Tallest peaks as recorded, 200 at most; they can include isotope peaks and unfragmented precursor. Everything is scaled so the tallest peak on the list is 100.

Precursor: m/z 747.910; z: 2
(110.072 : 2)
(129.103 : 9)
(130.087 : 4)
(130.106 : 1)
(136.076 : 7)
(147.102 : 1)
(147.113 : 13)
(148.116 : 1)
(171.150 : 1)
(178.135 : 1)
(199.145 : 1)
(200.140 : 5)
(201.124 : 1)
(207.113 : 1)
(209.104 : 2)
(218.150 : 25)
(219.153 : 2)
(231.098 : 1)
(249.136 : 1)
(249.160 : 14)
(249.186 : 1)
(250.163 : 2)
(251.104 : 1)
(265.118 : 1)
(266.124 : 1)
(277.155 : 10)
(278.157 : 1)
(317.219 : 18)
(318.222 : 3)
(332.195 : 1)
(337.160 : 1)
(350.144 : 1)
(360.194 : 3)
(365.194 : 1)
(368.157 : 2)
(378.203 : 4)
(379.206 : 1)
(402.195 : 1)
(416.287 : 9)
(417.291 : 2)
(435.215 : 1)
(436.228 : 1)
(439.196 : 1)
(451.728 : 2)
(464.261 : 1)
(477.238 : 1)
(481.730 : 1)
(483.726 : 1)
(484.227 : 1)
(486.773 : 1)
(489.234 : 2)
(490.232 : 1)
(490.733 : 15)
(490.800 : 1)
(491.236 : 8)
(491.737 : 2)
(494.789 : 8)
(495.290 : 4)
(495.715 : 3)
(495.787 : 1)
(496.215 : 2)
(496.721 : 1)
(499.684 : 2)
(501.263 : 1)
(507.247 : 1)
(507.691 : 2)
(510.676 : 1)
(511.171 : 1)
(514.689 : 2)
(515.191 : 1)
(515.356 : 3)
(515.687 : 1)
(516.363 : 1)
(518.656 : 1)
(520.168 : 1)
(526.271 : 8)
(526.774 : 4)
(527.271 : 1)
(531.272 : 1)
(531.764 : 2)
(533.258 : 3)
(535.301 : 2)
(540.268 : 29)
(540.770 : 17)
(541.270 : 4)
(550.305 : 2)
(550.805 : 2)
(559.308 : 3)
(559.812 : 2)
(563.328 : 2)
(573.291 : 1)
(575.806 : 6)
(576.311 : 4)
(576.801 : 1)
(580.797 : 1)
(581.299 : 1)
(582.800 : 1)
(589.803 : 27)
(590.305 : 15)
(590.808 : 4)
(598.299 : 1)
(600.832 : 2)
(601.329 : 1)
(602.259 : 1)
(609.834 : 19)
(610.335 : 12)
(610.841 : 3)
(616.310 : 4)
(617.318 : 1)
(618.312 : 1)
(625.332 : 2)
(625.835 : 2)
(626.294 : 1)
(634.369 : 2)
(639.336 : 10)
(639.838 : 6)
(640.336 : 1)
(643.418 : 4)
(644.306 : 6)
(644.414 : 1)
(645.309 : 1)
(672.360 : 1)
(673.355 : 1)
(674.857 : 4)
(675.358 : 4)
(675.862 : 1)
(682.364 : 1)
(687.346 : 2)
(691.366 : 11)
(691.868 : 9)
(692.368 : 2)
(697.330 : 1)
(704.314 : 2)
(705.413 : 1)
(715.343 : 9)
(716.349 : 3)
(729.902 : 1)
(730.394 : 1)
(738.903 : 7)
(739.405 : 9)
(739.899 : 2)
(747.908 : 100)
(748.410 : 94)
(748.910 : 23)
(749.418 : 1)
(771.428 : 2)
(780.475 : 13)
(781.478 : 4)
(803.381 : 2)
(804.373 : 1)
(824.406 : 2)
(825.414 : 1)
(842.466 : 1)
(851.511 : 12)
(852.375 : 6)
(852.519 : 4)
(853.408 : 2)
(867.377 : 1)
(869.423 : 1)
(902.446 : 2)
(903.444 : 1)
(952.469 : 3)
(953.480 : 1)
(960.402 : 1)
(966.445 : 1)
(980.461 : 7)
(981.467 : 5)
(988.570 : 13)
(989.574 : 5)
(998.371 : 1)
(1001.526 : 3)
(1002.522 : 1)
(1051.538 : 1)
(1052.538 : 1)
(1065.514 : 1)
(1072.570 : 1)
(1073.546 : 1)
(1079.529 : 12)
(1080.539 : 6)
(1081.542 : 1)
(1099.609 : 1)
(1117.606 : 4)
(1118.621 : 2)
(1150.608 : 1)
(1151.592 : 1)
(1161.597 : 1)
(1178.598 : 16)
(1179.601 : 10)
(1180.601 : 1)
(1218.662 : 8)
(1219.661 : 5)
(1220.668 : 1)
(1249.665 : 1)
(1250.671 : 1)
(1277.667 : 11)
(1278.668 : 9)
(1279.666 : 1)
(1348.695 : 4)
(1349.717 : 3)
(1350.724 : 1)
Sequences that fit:
1. IYTEHAHQVVVAK | high
Molecular formula: C68H107N19O19; Intensity explained: 87%; Taxon: Homo sapiens; Stretches of unproven order: none
Fragment matches: {"747.908": "p++", "748.410": "p++ isotope", "540.268": "b9++", "589.803": "b10++", "218.150": "y2", "748.910": "p++ 2nd isotope", "609.834": "y11++", "317.219": "y3", "540.770": "b9++ isotope", "1178.598": "b10", "590.305": "b10++ isotope", "490.733": "b8++", "249.160": "a2", "147.113": "y1", "780.475": "y7", "988.570": "y9", "1079.529": "b9", "851.511": "y8", "610.335": "y11++ isotope", "1277.667": "b11", "691.366": "y12++", "639.336": "b11++", "277.155": "b2", "1179.601": "b10 isotope", "691.868": "y12++ isotope", "129.103": "y1-H2O", "1278.668": "b11 isotope", "416.287": "y4", "715.343": "b6", "739.405": "p-H2O++ isotope", "1218.662": "y11", "494.789": "y9++", "491.236": "b8++ isotope", "980.461": "b8", "738.903": "p-H2O++", "136.076": "Y immonium", "1080.539": "b9 isotope", "639.838": "b11++ isotope", "644.306": "b5", "989.574": "y9 isotope", "200.140": "y2-H2O", "981.467": "b8 isotope", "1219.661": "y11 isotope", "616.310": "a5", "130.087": "y1-NH3", "781.478": "y7 isotope", "643.418": "y6", "1117.606": "y10", "1348.695": "b12", "675.358": "b12++ isotope", "495.290": "y9++ isotope", "674.857": "b12++", "852.519": "y8 isotope", "541.270": "b9++ 2nd isotope", "378.203": "b3", "590.808": "b10++ 2nd isotope", "559.308": "y10++", "716.349": "b6 isotope", "515.356": "y5", "610.841": "y11++ 2nd isotope", "318.222": "y3 isotope", "360.194": "b3-H2O", "952.469": "a8", "110.072": "H immonium", "550.305": "y10-H2O++", "489.234": "b4-H2O", "687.346": "a6", "368.157": "internal TEH", "692.368": "y12++ 2nd isotope", "209.104": "internal HA", "250.163": "a2 isotope", "491.737": "b8++ 2nd isotope", "550.805": "y10-H2O++ isotope", "559.812": "y10++ isotope", "417.291": "y4 isotope", "219.153": "y2 isotope", "600.832": "y11-H2O++", "1081.542": "b9 2nd isotope", "1279.666": "b11 2nd isotope", "436.228": "internal AHQV", "580.797": "b10-H2O++", "231.098": "internal TE", "953.480": "a8 isotope", "617.318": "a5 isotope", "749.418": "p++ 3rd isotope", "601.329": "y11-H2O++ isotope", "464.261": "internal HQVV", "439.196": "internal TEHA", "682.364": "y12-H2O++", "507.247": "b4", "1052.538": "a9 isotope", "1180.601": "b10 2nd isotope", "481.730": "b8-H2O++", "1249.665": "a11", "278.157": "b2 isotope", "1051.538": "a9", "645.309": "b5 isotope", "1150.608": "a10", "266.124": "internal HQ", "626.294": "b5-H2O", "365.194": "internal HQV", "379.206": "b3 isotope", "1250.671": "a11 isotope", "171.150": "internal VV-CO", "350.144": "internal TEH-H2O", "675.862": "b12++ 2nd isotope", "1220.668": "y11 2nd isotope", "1099.609": "y10-H2O", "640.336": "b11++ 2nd isotope", "201.124": "y2-NH3", "516.363": "y5 isotope", "697.330": "b6-H2O", "581.299": "b10-H2O++ isotope", "337.160": "internal AHQ", "130.106": "y1-H2O isotope", "199.145": "internal VV", "490.232": "b4-H2O isotope", "265.118": "internal YT", "148.116": "y1 isotope"}

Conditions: organism=Homo sapiens. Fragmented by HCD.